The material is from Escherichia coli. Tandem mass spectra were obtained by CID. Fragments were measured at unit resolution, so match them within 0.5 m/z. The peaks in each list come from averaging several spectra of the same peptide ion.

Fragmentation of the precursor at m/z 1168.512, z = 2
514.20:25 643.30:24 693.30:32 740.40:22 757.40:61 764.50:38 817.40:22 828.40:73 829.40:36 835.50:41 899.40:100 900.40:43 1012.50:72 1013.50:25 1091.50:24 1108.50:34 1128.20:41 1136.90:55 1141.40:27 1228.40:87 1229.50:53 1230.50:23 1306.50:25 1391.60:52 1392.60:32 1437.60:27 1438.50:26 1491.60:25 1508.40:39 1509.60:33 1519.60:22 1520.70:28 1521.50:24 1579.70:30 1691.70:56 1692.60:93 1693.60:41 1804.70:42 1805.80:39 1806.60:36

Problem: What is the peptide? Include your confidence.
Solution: M[+15.9949]QQQLGDQYSELAANEGYM[+15.9949]K
Posterior probability: 99%

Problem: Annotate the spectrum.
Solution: [(514.20, "y4+ or b4-H2O+"), (643.30, "y5+"), (740.40, "y6-NH3+"), (757.40, "y6+"), (817.40, "b7+"), (828.40, "y7+"), (829.40, "y7+ isotope"), (899.40, "y8+"), (900.40, "y8+ isotope"), (1012.50, "y9+"), (1013.50, "y9+ isotope"), (1091.50, "b9-NH3+"), (1108.50, "b9+"), (1141.40, "y10+"), (1228.40, "y11+"), (1229.50, "y11+ isotope"), (1306.50, "b11-H2O+"), (1391.60, "y12+"), (1392.60, "y12+ isotope"), (1437.60, "b12+"), (1438.50, "b12+ isotope"), (1491.60, "b13-NH3+"), (1519.60, "y13+"), (1579.70, "b14+"), (1691.70, "y15+"), (1804.70, "y16+"), (1805.80, "y16+ isotope")]

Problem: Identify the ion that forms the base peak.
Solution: m/z 899.40 is labelled y8+, which refers to the last 8 residues (AANEGYMK), charge 1+.

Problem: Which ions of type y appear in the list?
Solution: y5, y6, y7, y8, y9, y10, y11, y12, y13, y15 and y16.